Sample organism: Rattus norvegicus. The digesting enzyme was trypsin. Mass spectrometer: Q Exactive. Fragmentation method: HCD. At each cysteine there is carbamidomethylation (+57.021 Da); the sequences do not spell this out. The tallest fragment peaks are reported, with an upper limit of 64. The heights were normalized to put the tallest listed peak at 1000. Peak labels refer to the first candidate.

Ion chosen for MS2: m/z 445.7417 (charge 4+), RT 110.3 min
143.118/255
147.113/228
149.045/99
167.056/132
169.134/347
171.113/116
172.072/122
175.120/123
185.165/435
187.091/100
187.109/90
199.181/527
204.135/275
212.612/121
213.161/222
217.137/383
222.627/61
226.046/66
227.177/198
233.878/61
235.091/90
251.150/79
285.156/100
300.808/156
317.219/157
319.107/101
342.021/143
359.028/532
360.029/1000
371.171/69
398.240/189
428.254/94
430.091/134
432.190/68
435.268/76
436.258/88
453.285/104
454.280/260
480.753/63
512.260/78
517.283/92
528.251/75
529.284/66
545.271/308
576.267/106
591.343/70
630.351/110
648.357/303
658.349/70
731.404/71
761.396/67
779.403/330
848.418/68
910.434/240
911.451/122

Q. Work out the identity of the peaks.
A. y1 +K (147.113), y2 +G (204.135), y3 +L (317.219), y4 +H (454.280), y5 +H (591.343), y6 +G (648.357), y7 +M (779.403), y8 +M (910.434), y9^2 +I (512.260), b2 +LL (227.177), b4 +GN (398.240), b5 +M[Oxidation] (545.271), b6 +I (658.349), y2-NH3 (187.109), b5-NH3 (528.251), a2 (199.181), a5 (517.283), int LGN (285.156), int GNM[Oxidation] (319.107), int LGNM[Oxidation] (432.190)

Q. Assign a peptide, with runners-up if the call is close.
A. LLGNM[Oxidation]IVIMMGHHLGK [98%]

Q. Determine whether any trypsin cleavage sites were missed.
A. It has none.

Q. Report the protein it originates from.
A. Globin a1 (Hbb-b1, Q62669), residues 106 to 121 (other genes whose proteins hold it: 3).